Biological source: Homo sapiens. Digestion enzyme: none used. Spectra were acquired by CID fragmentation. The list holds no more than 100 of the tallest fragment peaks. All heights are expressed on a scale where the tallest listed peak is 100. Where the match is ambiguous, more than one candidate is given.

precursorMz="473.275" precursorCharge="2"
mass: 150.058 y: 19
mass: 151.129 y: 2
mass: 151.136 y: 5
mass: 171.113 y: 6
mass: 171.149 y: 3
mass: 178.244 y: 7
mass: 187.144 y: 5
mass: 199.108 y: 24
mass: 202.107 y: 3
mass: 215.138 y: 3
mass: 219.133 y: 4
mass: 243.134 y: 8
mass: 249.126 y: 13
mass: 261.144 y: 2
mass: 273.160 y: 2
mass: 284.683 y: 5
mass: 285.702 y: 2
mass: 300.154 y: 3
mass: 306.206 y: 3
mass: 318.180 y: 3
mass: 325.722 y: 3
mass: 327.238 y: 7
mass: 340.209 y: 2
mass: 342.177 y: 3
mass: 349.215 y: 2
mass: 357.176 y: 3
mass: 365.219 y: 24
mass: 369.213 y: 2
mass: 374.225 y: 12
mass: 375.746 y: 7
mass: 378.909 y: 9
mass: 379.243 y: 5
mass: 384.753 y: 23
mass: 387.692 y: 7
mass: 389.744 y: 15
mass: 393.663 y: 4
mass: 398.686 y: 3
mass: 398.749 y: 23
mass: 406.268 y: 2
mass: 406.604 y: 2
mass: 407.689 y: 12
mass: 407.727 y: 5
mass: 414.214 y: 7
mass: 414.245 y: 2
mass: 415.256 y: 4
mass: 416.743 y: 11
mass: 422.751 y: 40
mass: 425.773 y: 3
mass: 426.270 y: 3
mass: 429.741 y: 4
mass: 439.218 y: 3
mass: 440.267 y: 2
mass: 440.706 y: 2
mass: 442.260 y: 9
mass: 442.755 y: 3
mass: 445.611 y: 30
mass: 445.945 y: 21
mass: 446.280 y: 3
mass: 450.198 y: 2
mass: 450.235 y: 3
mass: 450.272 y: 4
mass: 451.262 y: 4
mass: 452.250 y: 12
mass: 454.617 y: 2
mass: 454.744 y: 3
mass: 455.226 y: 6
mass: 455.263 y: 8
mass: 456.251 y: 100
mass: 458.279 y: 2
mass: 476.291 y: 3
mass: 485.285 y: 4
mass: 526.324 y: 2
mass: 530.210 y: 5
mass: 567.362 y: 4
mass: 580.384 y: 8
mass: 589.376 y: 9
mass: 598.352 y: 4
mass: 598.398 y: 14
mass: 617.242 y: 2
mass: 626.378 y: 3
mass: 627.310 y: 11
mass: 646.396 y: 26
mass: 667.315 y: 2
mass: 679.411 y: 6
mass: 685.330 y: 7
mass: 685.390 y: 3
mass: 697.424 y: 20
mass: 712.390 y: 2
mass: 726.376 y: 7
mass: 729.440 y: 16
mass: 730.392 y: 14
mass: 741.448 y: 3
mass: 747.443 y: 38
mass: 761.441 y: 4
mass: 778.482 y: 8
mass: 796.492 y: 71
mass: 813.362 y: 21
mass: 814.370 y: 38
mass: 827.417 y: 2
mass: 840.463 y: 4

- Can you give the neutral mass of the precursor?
  It is 944.535 Da, since (m/z − 1.00728) × 2 gives that value.

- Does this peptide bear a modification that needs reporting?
  No, there is none to report.

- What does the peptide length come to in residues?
  9 residues in total.

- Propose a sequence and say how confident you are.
  TPTGIKVVM
Posterior probability: 0.99

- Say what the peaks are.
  {"150.058": "y1", "171.113": "a2", "199.108": "b2", "249.126": "y2", "300.154": "b3", "327.238": "int. KVV", "340.209": "b7-H2O 2+", "349.215": "b7 2+", "357.176": "b4", "365.219": "y7-H2O 2+", "369.213": "int. PTGI", "374.225": "y7 2+", "389.744": "b8-H2O 2+", "398.749": "b8 2+", "422.751": "y8 2+", "452.250": "b5-H2O", "458.279": "y4-H2O", "476.291": "y4", "589.376": "y5", "598.352": "b6", "646.396": "y6", "679.411": "b7-H2O", "697.424": "b7", "747.443": "y7", "778.482": "b8-H2O", "796.492": "b8"}

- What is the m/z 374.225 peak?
  Ion y7 2+ is the peak at m/z 374.225: the last 7 residues (TGIKVVM), charge 2+.

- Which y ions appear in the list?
  y1, y2, y4, y5, y6, y7 and y8.